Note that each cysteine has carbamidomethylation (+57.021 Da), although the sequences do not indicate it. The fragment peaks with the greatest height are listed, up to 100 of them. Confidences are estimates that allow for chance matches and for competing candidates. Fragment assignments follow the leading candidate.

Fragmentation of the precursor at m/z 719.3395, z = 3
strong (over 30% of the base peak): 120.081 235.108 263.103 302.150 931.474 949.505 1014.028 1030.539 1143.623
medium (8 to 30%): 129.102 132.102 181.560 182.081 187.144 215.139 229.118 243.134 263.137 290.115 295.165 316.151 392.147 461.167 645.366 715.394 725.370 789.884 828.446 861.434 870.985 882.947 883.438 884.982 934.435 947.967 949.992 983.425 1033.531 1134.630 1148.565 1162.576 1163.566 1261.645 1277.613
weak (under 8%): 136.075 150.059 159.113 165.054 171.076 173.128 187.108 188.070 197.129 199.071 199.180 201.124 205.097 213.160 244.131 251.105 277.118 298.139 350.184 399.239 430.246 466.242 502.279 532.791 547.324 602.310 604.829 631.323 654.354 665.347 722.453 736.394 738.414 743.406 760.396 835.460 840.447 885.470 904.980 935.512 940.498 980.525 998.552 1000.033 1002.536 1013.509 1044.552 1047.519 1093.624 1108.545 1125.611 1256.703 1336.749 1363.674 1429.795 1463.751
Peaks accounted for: 120.081 -> imm. F; 205.097 -> y1; 235.108 -> a2; 263.103 -> b2; 298.139 -> int(ESV-H2O); 302.150 -> y2; 316.151 -> int(ESV); 392.147 -> b3; 430.246 -> y3; 461.167 -> b4-H2O; 631.323 -> y11++; 645.366 -> y5; 725.370 -> y13++; 760.396 -> y6; 789.884 -> y14++; 882.947 -> y16++; 1033.531 -> y9; 1162.576 -> y10; 1261.645 -> y11
Assignment: DFESVESTVESSVDKSKPW
Chance of being right: 0.99
PTMs: none
Formula: C94H142N22O36
Theoretical neutral mass: 2154.9957 Da
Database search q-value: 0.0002
Protein: Formin-like protein 2 (FMNL2, Q96PY5)
Organism: Homo sapiens
Observed mass: 2154.997 Da
Residues whose order the peaks leave open: D1-F2, S4-V5, S7-T8, S11-V13, K15-S16

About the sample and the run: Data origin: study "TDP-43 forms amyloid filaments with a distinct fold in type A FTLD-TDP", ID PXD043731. The sample material stems from Homo sapiens. The study determines cryo-EM structures of assembled TDP-43 filaments from prefrontal cortex of individuals with type A FTLD-TDP. Mass spectrometry of the sarkosyl-insoluble, pronase-treated filament fraction was used to identify post-translational modifications of assembled TDP-43. The two runs are STAGE-tip fractions of chymotryptic digests; there is no control group. Protease for the digest: chymotrypsin. Run on Orbitrap Eclipse, fragmented with HCD.